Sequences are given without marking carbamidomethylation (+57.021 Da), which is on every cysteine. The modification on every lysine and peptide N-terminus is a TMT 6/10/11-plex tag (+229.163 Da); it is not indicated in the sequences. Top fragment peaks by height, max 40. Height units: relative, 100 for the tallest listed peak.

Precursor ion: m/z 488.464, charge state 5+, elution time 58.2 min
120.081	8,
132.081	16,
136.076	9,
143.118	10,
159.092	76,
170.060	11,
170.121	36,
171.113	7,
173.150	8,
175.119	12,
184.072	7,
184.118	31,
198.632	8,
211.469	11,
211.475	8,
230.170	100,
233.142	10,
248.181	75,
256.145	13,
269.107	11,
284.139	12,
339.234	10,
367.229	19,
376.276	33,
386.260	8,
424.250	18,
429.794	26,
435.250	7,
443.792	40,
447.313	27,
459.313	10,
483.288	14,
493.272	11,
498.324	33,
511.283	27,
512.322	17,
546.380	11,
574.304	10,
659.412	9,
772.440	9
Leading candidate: HGSWGSGLNM[Oxidation]HTKPWIR (90%)
Formula: C104[13C]8H170N30[15N]2O27S
Explained intensity: 41%
Protein match: S-methylmethionine--homocysteine S-methyltransferase BHMT2 (Bhmt2, Q91WS4)
Residues: 319-335
Organism: Mus musculus
Residues whose order the peaks leave open: W4-I16
Marked peaks:
175.12  y1
367.23  b1
184.12  b1++
424.25  b2
511.28  b3
256.15  b3++
493.27  b3-H2O
339.23  a1
483.29  a3
159.09  immonium W
230.17  intact tag

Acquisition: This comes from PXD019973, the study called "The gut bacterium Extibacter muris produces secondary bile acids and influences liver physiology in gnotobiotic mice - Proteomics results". The material is from Mus musculus. Experimental condition: material: liver. The proteins had been digested by trypsin. MS used: Q Exactive HF.